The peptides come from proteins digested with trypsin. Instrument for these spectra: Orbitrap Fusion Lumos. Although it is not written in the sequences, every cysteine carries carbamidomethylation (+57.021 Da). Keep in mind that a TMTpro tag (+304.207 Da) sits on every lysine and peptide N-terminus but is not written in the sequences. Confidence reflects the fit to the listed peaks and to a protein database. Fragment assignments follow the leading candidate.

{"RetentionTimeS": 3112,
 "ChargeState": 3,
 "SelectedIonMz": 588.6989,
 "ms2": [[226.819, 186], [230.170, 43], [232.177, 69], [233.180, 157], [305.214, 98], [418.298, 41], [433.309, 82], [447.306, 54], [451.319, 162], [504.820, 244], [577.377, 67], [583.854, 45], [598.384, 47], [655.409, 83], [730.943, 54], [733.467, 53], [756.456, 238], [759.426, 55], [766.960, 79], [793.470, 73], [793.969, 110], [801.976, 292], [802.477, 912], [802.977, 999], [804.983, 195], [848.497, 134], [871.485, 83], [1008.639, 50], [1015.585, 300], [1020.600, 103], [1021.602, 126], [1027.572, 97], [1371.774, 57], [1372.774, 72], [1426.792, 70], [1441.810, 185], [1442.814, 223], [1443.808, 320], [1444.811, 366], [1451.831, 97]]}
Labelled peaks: 305.21 (whole tag) | 433.31 (y1-18) | 447.31 (b3^2) | 451.32 (y1) | 504.82 (b4^2) | 583.85 (b6^2) | 598.38 (y2) | 655.41 (y3) | 756.46 (y4) | 871.49 (y5) | 1008.64 (b4) | 1027.57 (y7)
Proposed sequence: KGVDTGFK (almost certain)
Monoisotopic mass: 1763.0763 Da
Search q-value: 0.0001
Order taken from the database: G2-V3